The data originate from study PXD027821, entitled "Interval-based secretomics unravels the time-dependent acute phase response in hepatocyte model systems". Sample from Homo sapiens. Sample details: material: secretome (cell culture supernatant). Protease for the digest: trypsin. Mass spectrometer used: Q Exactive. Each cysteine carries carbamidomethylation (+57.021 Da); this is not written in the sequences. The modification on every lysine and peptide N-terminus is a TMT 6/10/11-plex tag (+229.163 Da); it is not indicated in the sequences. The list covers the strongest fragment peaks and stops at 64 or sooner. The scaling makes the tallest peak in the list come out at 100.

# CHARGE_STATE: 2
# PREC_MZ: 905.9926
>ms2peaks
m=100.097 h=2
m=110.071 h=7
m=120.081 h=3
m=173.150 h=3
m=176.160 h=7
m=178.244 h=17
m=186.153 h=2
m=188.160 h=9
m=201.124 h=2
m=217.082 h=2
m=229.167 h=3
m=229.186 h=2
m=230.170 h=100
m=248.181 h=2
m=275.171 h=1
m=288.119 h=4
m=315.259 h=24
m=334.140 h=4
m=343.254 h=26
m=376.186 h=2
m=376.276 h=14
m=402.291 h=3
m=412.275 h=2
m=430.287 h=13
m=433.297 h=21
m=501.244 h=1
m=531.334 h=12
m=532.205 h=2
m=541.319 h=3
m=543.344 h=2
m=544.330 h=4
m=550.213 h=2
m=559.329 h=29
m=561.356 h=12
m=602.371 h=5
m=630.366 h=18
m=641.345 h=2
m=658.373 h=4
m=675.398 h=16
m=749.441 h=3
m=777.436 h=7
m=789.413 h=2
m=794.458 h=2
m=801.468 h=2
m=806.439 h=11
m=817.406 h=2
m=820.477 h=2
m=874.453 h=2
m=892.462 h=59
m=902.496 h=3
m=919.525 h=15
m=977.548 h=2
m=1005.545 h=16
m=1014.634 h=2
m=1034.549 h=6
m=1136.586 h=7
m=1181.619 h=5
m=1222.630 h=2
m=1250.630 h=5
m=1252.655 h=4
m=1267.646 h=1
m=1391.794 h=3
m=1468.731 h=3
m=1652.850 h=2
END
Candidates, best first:
- ISEAFDLMNQGK [high, 99%]
Modified residues: only the fixed ones
Formula: C74[13C]8H133N17[15N]2O24S
Monoisotopic mass: 1809.9701 Da
Precursor error: +0.3 ppm
Share of listed intensity explained: 86%
Protein's organism: Homo sapiens
Residues whose order the peaks leave open: none
Fragment matches: 230.170 [cleaved tag]; 892.462 [b6]; 559.329 [b3]; 343.254 [b1]; 315.259 [a1]; 433.297 [y2]; 630.366 [b4]; 675.398 [y4]; 1005.545 [b7]; 919.525 [y6]; 376.276 [y1]; 430.287 [b2]; 531.334 [a3]; 561.356 [y3]; 806.439 [y5]; 777.436 [b5]; 1136.586 [b8]; 1034.549 [y7]; 1181.619 [y8]; 602.371 [a4]; 1250.630 [b9]; 544.330 [y3-NH3]; 1252.655 [y9]; 658.373 [y4-NH3]; 334.140 [internal AFD]; 288.119 [internal SEA]; 902.496 [y6-NH3]; 749.441 [a5]; 402.291 [a2]; 541.319 [b3-H2O]; 120.081 [imm. F]; 1468.731 [y11]; 217.082 [internal SE]; 874.453 [b6-H2O]; 977.548 [a7]; 789.413 [y5-NH3]; 412.275 [b2-H2O]; 543.344 [y3-H2O]; 376.186 [internal FDL]; 1222.630 [a9]